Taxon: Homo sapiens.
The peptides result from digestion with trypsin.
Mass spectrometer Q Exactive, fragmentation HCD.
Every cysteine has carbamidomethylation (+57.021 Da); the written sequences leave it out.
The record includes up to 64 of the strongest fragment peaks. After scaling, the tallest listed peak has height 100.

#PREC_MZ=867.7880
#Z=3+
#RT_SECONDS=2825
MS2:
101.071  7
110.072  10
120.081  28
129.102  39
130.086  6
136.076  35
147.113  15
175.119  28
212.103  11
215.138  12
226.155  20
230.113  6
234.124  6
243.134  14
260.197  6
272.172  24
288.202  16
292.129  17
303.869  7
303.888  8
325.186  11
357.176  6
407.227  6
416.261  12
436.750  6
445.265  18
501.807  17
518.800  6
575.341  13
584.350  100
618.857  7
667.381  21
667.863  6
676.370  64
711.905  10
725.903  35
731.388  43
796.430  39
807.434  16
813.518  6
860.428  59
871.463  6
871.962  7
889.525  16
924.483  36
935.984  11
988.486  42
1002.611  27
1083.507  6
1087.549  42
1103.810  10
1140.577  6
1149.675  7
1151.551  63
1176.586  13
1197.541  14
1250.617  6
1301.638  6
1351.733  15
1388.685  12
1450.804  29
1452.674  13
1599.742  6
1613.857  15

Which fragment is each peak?
y1 +R 175.119
y2 +L 288.202
y3 +Q 416.261
y5 +PA 584.350
y6 +M[Oxidation] 731.388
y7 +E 860.428
y8 +Q 988.486
y9 +Y 1151.551
y10 +V 1250.617
y12 +SD 1452.674
y13 +F 1599.742
b2 +KP 226.155
b8 889.525
b8^2 445.265
b9 +L 1002.611
b9^2 501.807
b10 +F 1149.675
b10^2 575.341
b11^2 +S 618.857
b12 +D 1351.733
b12^2 676.370
b13 +V 1450.804
b13^2 725.903
b14 +Y 1613.857
b14^2 807.434
b15^2 +Q 871.463
b16^2 +E 935.984
y7-CH4SO 796.430
y8-CH4SO 924.483
y9-CH4SO 1087.549
y11-CH4SO 1301.638
y12-CH4SO 1388.685
b8-NH3^2 436.750
b12-NH3^2 667.863
int. PN 212.103
int. YQ 292.129
int. PNL 325.186
Q immonium 101.071
F immonium 120.081
Y immonium 136.076
b15^2 iso1 871.962

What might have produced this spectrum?
KPKPNPNLLFSDVYQEM[Oxidation]PAQLR, probability 0.99